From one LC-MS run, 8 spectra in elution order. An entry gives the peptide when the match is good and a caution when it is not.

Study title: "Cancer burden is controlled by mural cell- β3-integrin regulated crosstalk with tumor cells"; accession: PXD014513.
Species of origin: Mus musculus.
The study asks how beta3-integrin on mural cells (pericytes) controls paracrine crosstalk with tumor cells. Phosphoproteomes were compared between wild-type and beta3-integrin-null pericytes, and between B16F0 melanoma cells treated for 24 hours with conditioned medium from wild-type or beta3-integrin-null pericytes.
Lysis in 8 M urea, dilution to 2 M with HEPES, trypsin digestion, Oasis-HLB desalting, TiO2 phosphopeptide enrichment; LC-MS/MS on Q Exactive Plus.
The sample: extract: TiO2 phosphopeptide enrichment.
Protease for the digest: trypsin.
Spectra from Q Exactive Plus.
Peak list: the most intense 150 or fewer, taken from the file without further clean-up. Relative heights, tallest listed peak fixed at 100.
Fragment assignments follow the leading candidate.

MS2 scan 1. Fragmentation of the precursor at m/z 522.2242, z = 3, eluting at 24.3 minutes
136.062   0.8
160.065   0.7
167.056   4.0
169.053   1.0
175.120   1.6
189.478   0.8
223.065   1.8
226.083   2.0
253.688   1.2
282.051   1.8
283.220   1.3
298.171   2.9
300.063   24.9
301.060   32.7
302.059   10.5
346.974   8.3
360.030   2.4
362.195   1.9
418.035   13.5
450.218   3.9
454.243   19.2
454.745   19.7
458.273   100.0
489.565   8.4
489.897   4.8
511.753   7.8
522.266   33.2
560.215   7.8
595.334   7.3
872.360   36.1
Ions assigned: y(1) +R = 175.120, y(4) +PSV = 458.273, y(5) +H = 595.334, y(5)^2 = 298.171, y(7)^2 +GA = 362.195, y(9)^2 +PS = 454.243, y(10)^2 +D = 511.753, b(5)-98 = 560.215, b(9)-98 = 872.360, parent-98^3 = 489.565, y(9)^2 M+1 = 454.745, parent-98^3 M+1 = 489.897
Hits: {"S(ph)C(cam)SKDPSGAHPSVR": "55%", "SC(cam)S(ph)KDPSGAHPSVR": "35%"}
The fragments leave the site open.
Precursor neutral mass: 1563.651 Da

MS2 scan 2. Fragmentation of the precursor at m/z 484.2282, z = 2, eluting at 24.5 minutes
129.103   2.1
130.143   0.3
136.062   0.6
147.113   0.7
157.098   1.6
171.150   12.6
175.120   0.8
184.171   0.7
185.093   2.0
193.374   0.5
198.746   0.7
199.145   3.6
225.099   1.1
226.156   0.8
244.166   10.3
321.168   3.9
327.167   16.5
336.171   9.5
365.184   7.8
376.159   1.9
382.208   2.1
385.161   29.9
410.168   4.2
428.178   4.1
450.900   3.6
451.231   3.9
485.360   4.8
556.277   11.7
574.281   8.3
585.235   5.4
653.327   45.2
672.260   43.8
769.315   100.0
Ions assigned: y(1) +K = 147.113, y(2) +P = 244.166, y(5) +SSS(ph) = 585.235, y(6) +S = 672.260, y(7) +P = 769.315, y(7)^2 = 385.161, b(2) +VV = 199.145, y(1)-18 = 129.103, y(2)-18 = 226.156, y(6)-98 = 574.281, y(7)-98^2 = 336.171, y(7)-18^2 = 376.159, a(2) = 171.150, internal-PS-28 = 157.098, internal-PS = 185.093
Hits: {"VVPSSSS(ph)PK": "85%", "VVPSSS(ph)SPK": "5%", "VVPSS(ph)SSPK": "5%"}
The fragments leave the site open.
Calculated monoisotopic mass: 966.4423 Da
Precursor mass error: -0.5 ppm
Precursor neutral mass: 966.442 Da

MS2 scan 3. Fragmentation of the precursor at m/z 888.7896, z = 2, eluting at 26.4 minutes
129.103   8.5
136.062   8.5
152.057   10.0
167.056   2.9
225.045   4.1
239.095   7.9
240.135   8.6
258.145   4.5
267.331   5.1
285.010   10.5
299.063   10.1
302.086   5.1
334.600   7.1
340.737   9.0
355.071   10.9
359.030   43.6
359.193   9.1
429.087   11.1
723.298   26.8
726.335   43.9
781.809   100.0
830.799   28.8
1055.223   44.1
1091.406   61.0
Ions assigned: y(6) = 723.298, b(2) +EK = 258.145, b(3) +T = 359.193, y(1)-18 = 129.103, b(2)-18 = 240.135
Hits: {"EKTMS(ph)S(ph)DDEEC(cam)SAK": "50%"}
Precursor neutral mass: 1775.565 Da

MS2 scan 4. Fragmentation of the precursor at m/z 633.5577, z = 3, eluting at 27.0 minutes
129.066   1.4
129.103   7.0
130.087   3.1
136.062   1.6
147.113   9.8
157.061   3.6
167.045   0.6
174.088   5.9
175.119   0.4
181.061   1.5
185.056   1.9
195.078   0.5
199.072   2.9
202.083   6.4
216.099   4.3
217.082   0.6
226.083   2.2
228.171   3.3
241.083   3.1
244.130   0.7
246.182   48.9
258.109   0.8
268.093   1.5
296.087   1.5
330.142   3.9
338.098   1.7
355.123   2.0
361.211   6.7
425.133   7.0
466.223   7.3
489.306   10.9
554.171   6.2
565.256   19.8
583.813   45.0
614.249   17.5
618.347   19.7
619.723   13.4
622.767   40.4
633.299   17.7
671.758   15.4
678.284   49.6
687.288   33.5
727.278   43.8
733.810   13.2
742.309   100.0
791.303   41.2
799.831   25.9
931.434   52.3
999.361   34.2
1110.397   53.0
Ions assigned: y(1) +K = 147.113, y(2) +V = 246.182, y(3) +D = 361.211, y(4) +K = 489.306, y(5) +E = 618.347, b(2) +NS = 202.083, b(3) +Q = 330.142, y(1)-18 = 129.103, y(1)-17 = 130.087, y(2)-18 = 228.171, y(8)-98 = 931.434, y(8)-98^2 = 466.223, y(10)-98^2 = 614.249, y(11)-98^2 = 671.758, b(2)-17 = 185.056, a(2) = 174.088
Hits: {"NSQEDS(ph)EDS(ph)EEKDVK": "99%"}
Calculated monoisotopic mass: 1897.6504 Da
Precursor mass error: +0.5 ppm
Precursor neutral mass: 1897.651 Da

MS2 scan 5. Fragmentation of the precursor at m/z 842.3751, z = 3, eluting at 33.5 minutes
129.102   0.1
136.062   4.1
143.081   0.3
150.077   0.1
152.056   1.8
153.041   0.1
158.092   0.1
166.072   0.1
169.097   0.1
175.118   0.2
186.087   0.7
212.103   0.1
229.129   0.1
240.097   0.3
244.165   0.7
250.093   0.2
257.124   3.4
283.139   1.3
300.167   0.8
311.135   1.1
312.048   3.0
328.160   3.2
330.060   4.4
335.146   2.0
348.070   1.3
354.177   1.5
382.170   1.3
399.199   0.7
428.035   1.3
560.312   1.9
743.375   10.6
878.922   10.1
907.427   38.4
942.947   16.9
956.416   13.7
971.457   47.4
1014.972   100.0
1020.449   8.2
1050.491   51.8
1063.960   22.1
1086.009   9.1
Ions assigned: y(1) +R = 175.118, y(6) = 560.312, y(22)^2 = 956.416, y(24)^2 +GA = 1020.449, y(25)^2 +S = 1063.960, b(2) +AA = 143.081, b(3) +N = 257.124, b(4) +A = 328.160, b(5) +A = 399.199, y(1)-17 = 158.092, y(9)-98 = 743.375, y(21)-98^2 = 878.922, y(22)-98^2 = 907.427, y(23)-98^2 = 942.947, y(24)-98^2 = 971.457, y(25)-98^2 = 1014.972, y(26)-98^2 = 1050.491, y(27)-98^2 = 1086.009, b(3)-17 = 240.097, b(4)-17 = 311.135, b(5)-17 = 382.170, a(3) = 229.129, a(4) = 300.167, internal-AN = 186.087
Hits: {"AANAASGAGGSSAAAGSRPGDGGS(ph)LGSGAR": "70%", "AANAASGAGGSSAAAGSRPGDGGSLGS(ph)GAR": "5%"}
The fragments leave the site open.
Precursor neutral mass: 2524.103 Da

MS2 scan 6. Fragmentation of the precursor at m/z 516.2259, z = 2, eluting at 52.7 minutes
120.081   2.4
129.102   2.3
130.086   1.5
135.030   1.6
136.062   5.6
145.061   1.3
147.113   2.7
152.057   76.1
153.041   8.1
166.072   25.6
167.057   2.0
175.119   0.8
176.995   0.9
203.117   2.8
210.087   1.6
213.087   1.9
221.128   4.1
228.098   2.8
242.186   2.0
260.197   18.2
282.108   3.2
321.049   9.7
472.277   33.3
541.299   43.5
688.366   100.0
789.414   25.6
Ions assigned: y(1) +K = 147.113, y(2) +L = 260.197, y(4) +PD = 472.277, b(2) +GS = 145.061, y(1)-18 = 129.102, y(1)-17 = 130.086, y(2)-18 = 242.186, y(5)-98 = 541.299, y(6)-98 = 688.366, y(7)-98 = 789.414, b(3)-18 = 228.098, internal-PD = 213.087, imm F = 120.081
Hits: {"GSTFS(ph)PDLK": "99%"}
Calculated monoisotopic mass: 1030.4372 Da
Precursor mass error: +0.0 ppm
Precursor neutral mass: 1030.437 Da

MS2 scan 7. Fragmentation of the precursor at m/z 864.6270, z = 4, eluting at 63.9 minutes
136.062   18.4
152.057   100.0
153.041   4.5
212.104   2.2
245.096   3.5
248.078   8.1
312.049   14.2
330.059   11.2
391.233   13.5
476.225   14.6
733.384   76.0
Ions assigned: nothing assigned
Hits: no confident match
Precursor neutral mass: 3454.479 Da

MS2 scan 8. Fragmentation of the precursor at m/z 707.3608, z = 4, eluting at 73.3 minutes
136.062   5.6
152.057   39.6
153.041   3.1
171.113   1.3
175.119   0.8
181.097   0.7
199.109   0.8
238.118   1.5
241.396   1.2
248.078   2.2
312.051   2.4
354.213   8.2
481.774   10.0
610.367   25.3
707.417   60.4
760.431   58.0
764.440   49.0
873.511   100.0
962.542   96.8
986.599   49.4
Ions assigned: y(1) +R = 175.119, y(5) = 610.367, y(6)^2 +P = 354.213, y(7) +G = 764.440, y(9) +PT = 962.542, y(9)^2 = 481.774, internal-PT-28 = 171.113, internal-PT-18 = 181.097, internal-PT = 199.109
Hits: {"S(ph)KS(ph)PPKVPIVIQDDSLPTGPPPQIR": "35%", "SKS(ph)PPKVPIVIQDDS(ph)LPTGPPPQIR": "15%", "S(ph)KSPPKVPIVIQDDS(ph)LPTGPPPQIR": "5%"}
The fragments leave the site open.
Precursor neutral mass: 2825.414 Da